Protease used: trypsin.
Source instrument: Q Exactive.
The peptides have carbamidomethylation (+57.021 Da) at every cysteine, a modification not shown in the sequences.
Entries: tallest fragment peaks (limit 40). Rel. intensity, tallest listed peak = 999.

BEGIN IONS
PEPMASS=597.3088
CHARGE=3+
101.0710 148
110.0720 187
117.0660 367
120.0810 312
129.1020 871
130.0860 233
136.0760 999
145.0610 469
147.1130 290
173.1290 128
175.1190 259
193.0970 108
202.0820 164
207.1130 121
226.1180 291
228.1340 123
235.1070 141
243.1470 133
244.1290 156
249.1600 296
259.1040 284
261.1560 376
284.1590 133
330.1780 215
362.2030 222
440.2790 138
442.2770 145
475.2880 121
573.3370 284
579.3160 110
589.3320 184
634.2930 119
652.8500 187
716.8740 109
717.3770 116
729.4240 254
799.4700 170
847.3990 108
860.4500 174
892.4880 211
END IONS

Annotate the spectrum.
{"y1": 147.11, "y2": 261.16, "y3": 362.20, "y4": 475.29, "y5": 589.33, "y7": 799.47, "y10(2+)": 579.32, "y11(2+)": 652.85, "y12(2+)": 716.87, "b2": 145.06, "b3": 202.08, "b4": 259.10, "y1-H2O": 129.10, "y1-NH3": 130.09, "y2-H2O": 243.15, "y2-NH3": 244.13, "a2": 117.07, "immonium Q": 101.07, "immonium F": 120.08, "y12(2+)+i": 717.38}

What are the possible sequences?
SGGGVQFSRDPLNLTNK [99%]

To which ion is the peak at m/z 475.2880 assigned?
The ion observed at m/z 475.2880 is y4. It represents the last 4 residues (LTNK), charge 1+.